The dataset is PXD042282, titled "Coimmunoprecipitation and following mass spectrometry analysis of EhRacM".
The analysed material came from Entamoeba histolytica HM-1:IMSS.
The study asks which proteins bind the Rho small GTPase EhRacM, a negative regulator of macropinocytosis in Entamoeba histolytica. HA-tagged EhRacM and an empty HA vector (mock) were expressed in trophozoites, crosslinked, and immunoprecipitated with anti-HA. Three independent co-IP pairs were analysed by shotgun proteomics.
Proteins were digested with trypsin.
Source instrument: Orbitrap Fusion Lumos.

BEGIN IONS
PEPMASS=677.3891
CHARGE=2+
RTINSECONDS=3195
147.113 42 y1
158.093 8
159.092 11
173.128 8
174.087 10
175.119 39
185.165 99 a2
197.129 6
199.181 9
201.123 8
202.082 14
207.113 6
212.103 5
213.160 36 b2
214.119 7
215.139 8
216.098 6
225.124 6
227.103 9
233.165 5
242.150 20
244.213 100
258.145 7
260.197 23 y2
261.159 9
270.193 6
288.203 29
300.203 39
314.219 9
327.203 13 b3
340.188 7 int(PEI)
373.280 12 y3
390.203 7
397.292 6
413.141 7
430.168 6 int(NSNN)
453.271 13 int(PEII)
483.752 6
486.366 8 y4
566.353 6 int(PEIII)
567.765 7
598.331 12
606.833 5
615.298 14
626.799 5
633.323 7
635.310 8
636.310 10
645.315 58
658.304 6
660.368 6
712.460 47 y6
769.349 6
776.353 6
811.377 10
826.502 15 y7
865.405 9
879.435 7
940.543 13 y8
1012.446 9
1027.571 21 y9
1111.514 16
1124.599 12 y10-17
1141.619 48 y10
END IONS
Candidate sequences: {"LVNSNNPEIIIK": "99%"}
Mods: none
Theoretical neutral mass: 1352.7664 Da
Precursor error: -2.0 ppm
Matched intensity: 41%
Backbone bonds with an ion: 9 of 11
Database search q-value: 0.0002
From protein: BRO1 domain-containing protein (EHI_165220, C4M203)
Residues: 56-67
Species: Entamoeba histolytica
Order not fixed by the main ion series: L1-V2, P7-E8